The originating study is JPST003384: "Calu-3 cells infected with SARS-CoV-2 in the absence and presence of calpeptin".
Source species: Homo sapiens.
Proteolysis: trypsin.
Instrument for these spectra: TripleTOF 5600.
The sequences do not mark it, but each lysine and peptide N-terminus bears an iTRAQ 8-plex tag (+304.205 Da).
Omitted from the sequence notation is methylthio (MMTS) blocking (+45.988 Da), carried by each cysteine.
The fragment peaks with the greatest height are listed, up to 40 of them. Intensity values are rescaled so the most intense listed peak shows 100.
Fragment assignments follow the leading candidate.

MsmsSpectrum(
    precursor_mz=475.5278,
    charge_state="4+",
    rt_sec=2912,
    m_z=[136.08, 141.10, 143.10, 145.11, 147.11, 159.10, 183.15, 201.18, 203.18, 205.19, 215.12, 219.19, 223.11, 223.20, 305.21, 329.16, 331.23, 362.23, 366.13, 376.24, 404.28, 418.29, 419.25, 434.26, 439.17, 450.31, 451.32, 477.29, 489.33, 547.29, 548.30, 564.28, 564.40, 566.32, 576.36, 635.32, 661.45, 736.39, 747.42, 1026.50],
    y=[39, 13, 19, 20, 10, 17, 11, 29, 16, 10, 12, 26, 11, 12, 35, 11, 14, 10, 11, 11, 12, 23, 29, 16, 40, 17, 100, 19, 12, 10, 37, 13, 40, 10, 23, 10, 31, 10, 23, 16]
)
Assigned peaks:
  451.32 y1
  564.40 y2
  661.45 y3
  331.23 y3^2+
  576.36 y7^2+
  434.26 b1
  548.30 b2
  1026.50 b6
  136.08 imm. Y
  305.21 tag ion
Possible identities:
1. ENLSYDLVPLK (0.90)
Molecular formula: C73[13C]14H143N19[15N]2O25
Precursor error: -8.1 ppm
Bonds covered: 7 of 10
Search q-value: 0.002
Source protein: Heat shock protein 105 kDa (HSPH1, Q92598)
Protein positions: 85-95
Measured neutral mass: 1898.082 Da
Order taken from the database: L3-S4, Y5-D6, L7-V8